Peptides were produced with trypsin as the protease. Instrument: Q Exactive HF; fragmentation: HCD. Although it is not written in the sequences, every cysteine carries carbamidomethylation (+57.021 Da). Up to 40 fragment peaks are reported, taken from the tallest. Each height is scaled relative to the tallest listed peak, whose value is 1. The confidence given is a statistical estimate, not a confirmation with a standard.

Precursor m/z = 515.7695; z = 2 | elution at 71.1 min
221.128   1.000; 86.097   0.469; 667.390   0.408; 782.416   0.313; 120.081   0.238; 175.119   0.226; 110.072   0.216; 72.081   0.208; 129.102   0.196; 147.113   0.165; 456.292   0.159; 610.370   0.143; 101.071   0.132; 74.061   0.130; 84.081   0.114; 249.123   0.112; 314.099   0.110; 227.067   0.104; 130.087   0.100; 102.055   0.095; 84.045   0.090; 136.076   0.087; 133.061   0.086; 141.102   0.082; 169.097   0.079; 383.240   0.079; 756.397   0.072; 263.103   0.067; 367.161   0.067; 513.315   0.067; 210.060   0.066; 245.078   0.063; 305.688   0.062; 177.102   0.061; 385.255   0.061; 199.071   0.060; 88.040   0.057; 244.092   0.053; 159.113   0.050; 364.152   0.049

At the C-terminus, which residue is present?
That is arginine (R).

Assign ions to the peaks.
175.119 (y1) | 456.292 (y4) | 513.315 (y5) | 610.370 (y6) | 305.688 (y6²⁺) | 667.390 (y7) | 782.416 (y8) | 249.123 (b2) | 364.152 (b3) | 74.061 (a1) | 221.128 (a2) | 263.103 (int(FD)) | 86.097 (L/I immonium) | 88.040 (D immonium) | 120.081 (F immonium)

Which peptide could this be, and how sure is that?
TFDGPGPLAR
How sure: 99%

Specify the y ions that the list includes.
y1, y4, y5, y6, y7 and y8.

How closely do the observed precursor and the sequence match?
theoretical_mz=515.7694; error=+0.1 ppm.